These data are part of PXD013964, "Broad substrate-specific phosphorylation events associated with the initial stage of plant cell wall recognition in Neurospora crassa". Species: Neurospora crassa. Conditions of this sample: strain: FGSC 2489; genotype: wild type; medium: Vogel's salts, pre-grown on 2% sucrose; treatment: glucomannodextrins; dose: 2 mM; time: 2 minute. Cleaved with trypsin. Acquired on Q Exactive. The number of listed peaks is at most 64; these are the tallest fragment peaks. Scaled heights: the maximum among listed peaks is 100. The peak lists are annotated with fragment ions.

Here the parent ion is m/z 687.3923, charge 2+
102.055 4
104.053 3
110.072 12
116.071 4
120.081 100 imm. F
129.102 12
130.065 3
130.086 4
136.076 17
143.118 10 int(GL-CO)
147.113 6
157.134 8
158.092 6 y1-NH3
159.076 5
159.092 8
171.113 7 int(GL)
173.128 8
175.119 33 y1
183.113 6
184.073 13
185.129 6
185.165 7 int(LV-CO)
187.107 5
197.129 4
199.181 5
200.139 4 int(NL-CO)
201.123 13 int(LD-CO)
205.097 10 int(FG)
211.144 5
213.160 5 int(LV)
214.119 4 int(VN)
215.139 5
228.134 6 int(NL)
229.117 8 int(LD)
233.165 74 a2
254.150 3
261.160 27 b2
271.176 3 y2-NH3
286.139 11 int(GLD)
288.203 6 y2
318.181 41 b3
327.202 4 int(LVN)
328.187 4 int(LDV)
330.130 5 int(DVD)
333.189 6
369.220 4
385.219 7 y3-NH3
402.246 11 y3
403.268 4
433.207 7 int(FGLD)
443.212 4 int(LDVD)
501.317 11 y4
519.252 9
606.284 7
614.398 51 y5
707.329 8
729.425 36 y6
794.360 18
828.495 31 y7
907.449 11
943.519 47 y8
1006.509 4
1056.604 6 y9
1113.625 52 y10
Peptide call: LFGLDVDLVNLR (confidence 99%)
Chemical formula: C63H104N16O18
Precursor error: -1.0 ppm
Intensity explained: 75%
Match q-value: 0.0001
From protein: Poly(A) polymerase (NCU08022, Q7SAL9)
Residues: 211-222
Protein's organism: Neurospora crassa
Neutral mass: 1372.770 Da
Order taken from the database: L1-F2